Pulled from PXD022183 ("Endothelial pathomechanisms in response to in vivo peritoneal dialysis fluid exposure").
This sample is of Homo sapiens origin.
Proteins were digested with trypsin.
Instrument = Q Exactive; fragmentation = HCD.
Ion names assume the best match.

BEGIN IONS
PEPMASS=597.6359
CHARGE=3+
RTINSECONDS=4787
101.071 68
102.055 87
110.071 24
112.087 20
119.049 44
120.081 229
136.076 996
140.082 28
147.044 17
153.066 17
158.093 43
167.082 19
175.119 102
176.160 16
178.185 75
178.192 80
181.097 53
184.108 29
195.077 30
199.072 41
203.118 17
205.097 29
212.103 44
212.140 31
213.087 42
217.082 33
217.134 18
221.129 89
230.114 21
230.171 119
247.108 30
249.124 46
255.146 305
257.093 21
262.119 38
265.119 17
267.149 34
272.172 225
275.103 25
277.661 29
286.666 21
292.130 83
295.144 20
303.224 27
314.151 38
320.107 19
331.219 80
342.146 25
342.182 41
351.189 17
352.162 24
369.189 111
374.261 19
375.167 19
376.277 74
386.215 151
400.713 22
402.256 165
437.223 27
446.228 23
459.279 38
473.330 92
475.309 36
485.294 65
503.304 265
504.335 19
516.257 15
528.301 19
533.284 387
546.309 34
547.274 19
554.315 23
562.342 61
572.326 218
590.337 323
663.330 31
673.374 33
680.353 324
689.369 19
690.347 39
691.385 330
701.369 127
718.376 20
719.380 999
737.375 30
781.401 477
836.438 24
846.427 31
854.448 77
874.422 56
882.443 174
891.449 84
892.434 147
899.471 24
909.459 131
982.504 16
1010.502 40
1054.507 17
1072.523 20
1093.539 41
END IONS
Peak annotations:
175.119,y1 +R
272.172,y2 +P
386.215,y3 +N
533.284,y4 +F
267.149,y4^2+
680.353,y5 +F
781.401,y6 +T
909.459,y7 +Q
1072.523,y8 +Y
331.219,b1 +(tmt)-T
402.256,b2 +A
503.304,b3 +T
590.337,b4 +S
719.380,b5 +E
882.443,b6 +Y
1010.502,b7 +Q
158.093,y1-17
255.146,y2-17
369.189,y3-17
516.257,y4-17
663.330,y5-17
891.449,y7-18
892.434,y7-17
446.228,y7-18^2+
1054.507,y8-18
485.294,b3-18
572.326,b4-18
701.369,b5-18
1093.539,b8-18
303.224,a1
374.261,a2
475.309,a3
562.342,a4
691.385,a5
854.448,a6
982.504,a7
184.108,NP-28 internal
199.072,SE-18 internal
212.103,NP internal
217.082,SE internal
221.129,TF-28 internal
230.114,QT internal
249.124,TF internal
262.119,FN internal
292.130,YQ internal
295.144,FF internal
101.071,immonium Q
102.055,immonium E
112.087,immonium R-17
120.081,immonium F
136.076,immonium Y
230.171,intact tag
Rank 1: (tmt)-TATSEYQTFFNPR
Estimated confidence: secure
Not ruled out: -
Precursor error: +1.2 ppm
Share of listed intensity explained: 84%
Cleavages seen: 12 of 12
Protein: Prothrombin (F2, P00734)
Residues: 315-327
Measured neutral mass: 1789.886 Da